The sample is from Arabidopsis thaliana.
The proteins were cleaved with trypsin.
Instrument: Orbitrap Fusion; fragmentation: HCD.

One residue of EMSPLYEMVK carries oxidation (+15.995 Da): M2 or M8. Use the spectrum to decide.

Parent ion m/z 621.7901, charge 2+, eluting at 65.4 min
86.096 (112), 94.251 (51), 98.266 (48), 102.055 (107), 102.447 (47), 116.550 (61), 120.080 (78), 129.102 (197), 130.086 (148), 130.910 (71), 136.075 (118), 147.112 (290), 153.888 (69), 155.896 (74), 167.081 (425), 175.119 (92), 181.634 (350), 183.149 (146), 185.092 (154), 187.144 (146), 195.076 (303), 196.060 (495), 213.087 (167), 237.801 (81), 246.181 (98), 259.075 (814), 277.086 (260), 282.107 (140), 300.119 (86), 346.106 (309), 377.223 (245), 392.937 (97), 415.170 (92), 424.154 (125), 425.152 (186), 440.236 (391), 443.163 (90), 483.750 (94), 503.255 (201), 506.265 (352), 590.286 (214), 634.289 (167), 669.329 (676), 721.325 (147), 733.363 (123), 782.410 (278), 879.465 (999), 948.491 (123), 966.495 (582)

M2 fits y5 at 669.329, y7 at 879.465 and y8 at 966.495; the alternative, M8, fails to. site: M2 | peptide: EM(ox)SPLYEMVK.

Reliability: confident
Ion assignments: 879.47 y7 | 259.08 b2-H2O | 669.33 y5 | 966.50 y8 | 167.08 int. SP-H2O | 440.24 y7^2+ | 506.27 y4 | 346.11 b3-H2O | 147.11 y1 | 782.41 y6 | 277.09 b2 | 377.22 y3 | 129.10 y1-H2O | 634.29 int. PLYEM | 213.09 b2-CH4SO | 185.09 int. SP | 130.09 y1-NH3 | 424.15 int. YEM | 948.49 y8-H2O | 733.36 int. PLYEMV | 136.08 immonium Y | 86.10 immonium L/I | 102.06 a1 | 246.18 y2 | 483.75 y8^2+ | 443.16 b4-H2O | 300.12 b3-CH4SO